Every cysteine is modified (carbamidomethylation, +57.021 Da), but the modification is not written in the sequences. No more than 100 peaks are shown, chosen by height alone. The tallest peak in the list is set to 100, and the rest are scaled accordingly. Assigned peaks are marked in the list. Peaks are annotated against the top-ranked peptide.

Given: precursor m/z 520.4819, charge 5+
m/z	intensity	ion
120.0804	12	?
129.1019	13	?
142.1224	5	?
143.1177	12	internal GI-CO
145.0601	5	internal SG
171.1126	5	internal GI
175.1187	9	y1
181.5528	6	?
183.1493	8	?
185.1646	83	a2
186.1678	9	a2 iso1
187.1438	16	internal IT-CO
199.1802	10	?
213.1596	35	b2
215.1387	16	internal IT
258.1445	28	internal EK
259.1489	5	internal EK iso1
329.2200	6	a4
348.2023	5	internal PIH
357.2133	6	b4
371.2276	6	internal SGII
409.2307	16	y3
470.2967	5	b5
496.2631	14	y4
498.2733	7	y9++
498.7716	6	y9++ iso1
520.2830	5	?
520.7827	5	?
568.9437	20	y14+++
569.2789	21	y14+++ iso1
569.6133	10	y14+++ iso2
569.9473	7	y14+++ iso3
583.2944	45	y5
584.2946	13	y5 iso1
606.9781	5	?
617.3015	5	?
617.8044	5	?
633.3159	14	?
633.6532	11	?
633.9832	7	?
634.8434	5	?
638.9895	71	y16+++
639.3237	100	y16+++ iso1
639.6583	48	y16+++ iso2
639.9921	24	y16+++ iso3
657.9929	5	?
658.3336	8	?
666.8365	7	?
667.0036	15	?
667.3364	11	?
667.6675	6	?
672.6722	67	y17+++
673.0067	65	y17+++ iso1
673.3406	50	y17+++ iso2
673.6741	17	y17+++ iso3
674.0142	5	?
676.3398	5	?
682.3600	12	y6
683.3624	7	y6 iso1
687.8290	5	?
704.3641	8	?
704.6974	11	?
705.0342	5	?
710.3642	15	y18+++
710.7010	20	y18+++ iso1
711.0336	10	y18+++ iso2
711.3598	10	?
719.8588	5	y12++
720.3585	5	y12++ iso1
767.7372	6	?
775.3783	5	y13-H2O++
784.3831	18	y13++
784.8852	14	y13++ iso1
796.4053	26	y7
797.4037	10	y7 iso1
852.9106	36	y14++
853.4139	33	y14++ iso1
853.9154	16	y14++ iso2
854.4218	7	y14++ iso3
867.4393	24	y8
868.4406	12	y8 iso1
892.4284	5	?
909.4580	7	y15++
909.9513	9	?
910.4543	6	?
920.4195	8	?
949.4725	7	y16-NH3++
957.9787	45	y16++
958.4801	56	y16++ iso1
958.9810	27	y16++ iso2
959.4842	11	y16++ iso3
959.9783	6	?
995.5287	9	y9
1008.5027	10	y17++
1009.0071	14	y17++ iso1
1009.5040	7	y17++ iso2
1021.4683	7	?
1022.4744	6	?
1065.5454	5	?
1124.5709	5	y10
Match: IVSGIITPIHEQWEKANVSSPHR
How sure: firm, 99%
Modifications: none | Precursor error: +0.7 ppm | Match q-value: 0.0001 | Taxon: Homo sapiens | Order not shown by the fragments: I1-V2, S3-G4, Q12-W13, P21-H22

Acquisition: Taxon: Homo sapiens. Conditions of this sample: strain: HAP1; material: cells; genotype: ADO knockout, transfected with JUNB-FLAG plasmid; health: chronic myelogenous leukemia derived cell line; treatment: non-targeting control siRNA; dose: 25 nM siRNA; medium: IMDM; extract: JUNB-FLAG immunoprecipitation (Flag-Trap), Arg-C digest. Fragment spectra were generated by HCD and measured on Orbitrap Eclipse.